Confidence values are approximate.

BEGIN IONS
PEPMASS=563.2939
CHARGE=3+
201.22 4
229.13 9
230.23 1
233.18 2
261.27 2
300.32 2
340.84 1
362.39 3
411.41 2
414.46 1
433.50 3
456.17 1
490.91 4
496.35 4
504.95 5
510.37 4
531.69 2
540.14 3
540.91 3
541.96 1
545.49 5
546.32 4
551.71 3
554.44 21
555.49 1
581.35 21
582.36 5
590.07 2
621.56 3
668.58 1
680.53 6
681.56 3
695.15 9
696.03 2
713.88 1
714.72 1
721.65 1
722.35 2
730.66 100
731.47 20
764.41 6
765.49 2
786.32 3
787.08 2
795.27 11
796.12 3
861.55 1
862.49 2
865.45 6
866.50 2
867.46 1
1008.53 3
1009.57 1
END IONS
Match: VEAFKDGNFVAVYTK (0.99)
PTMs: none
Molecular formula: C79H118N18O23
Monoisotopic mass: 1686.8617 Da
Error: -1.1 ppm
Bond coverage: 7 of 14
Residues whose order the peaks leave open: K5-F9, V12-K15
Assignments: 201.22: a2, 229.13: b2, 490.91: y9-H2O^2, 504.95: b9^2, 510.37: y4, 554.44: b10^2, 581.35: y5, 582.36: y5 iso1, 590.07: b11^2, 621.56: y11^2, 680.53: y6, 681.56: y6 iso1, 695.15: y12^2, 730.66: y13^2, 795.27: y14^2, 1008.53: b9, 1009.57: b9 iso1

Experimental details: Organisms in this study: Bathymodiolus thermophilus and Bathymodiolus azoricus. Recorded for this sample: material: gill tissue. Enzyme used for proteolysis: trypsin. The fragment scans are low resolution (about ±0.5 m/z).